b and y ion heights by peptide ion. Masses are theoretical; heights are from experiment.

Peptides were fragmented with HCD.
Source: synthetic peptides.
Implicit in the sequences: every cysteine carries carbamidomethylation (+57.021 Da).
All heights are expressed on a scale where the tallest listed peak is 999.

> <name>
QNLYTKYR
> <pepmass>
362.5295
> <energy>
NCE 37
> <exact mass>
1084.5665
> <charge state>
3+
175.119	474 [y1];
233.642	30 [y3^2+];
243.109	27 [b2];
284.166	93 [y4^2+];
338.182	999 [y2];
356.193	7 [b3];
365.698	59 [y5^2+];
466.277	454 [y3];
567.325	629 [y4];
730.388	232 [y5];
843.472	11 [y6]

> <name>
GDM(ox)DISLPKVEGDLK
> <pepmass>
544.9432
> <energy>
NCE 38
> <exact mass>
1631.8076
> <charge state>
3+
147.113	554 [y1];
173.056	131 [b2];
260.197	999 [y2];
320.091	132 [b3];
375.224	15 [y3];
394.729	44 [y7^2+];
432.245	220 [y4];
435.118	108 [b4];
443.256	493 [y8^2+];
499.798	47 [y9^2+];
543.314	80 [y10^2+];
548.202	11 [b5];
561.288	307 [y5];
599.856	49 [y11^2+];
657.369	40 [y12^2+];
660.356	504 [y6];
788.451	188 [y7];
885.504	697 [y8];
998.588	38 [y9];
1085.620	115 [y10]

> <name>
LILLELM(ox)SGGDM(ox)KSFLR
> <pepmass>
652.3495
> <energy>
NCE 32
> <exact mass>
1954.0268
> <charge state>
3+
175.119	114 [y1];
227.175	999 [b2];
288.203	37 [y2];
325.703	7 [y5^2+];
340.259	236 [b3];
399.221	40 [y6^2+];
435.271	60 [y3];
453.344	21 [b4];
485.245	21 [y8^2+];
513.755	35 [y9^2+];
522.303	126 [y4];
557.271	122 [y10^2+];
582.386	19 [b5];
630.789	200 [y11^2+];
650.398	43 [y5];
687.331	316 [y12^2+];
751.853	373 [y13^2+];
797.434	72 [y6];
808.395	340 [y14^2+];
864.937	388 [y15^2+];
912.461	22 [y7];
921.479	31 [y16^2+];
969.482	44 [y8];
1026.504	96 [y9];
1113.536	194 [y10];
1260.571	59 [y11];
1373.655	22 [y12];
1502.698	10 [y13]

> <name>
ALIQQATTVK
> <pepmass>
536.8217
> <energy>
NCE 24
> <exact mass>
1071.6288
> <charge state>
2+
147.113	96 [y1];
185.128	575 [b2];
246.181	43 [y2];
298.213	248 [b3];
324.190	2 [y6^2+];
347.229	103 [y3];
388.219	169 [y7^2+];
426.271	77 [b4];
444.761	999 [y8^2+];
448.277	142 [y4];
501.303	109 [y9^2+];
519.314	204 [y5];
554.330	44 [b5];
625.367	36 [b6];
647.372	360 [y6];
726.414	18 [b7];
775.431	594 [y7];
827.462	6 [b8];
888.515	371 [y8];
926.531	9 [b9];
1001.599	5 [y9]

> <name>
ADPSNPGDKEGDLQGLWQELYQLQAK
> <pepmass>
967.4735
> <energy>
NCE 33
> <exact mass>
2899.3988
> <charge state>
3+
147.113	226 [y1];
187.071	137 [b2];
218.150	517 [y2];
284.124	105 [b3];
346.208	601 [y3];
371.156	74 [b4];
375.711	18 [y6^2+];
459.293	924 [y4];
485.199	376 [b5];
560.803	33 [y9^2+];
582.252	65 [b6];
587.351	601 [y5];
592.247	70 [b12^2+];
639.273	81 [b7];
648.789	150 [b13^2+];
653.843	49 [y10^2+];
712.818	65 [b14^2+];
741.329	173 [b15^2+];
750.414	999 [y6];
754.300	44 [b8];
797.871	142 [b16^2+];
863.499	648 [y7];
882.395	93 [b9];
890.910	31 [b17^2+];
954.940	30 [b18^2+];
992.541	862 [y8];
1011.438	56 [b10];
1019.461	47 [b19^2+];
1068.459	29 [b11];
1074.060	25 [y18^2+];
1120.600	595 [y9];
1131.574	56 [y19^2+];
1183.486	127 [b12];
1208.611	158 [y21^2+];
1306.679	608 [y10];
1419.763	49 [y11];
1424.629	100 [b14];
1476.785	170 [y12];
1481.650	50 [b15];
1594.734	114 [b16];
1604.843	26 [y13]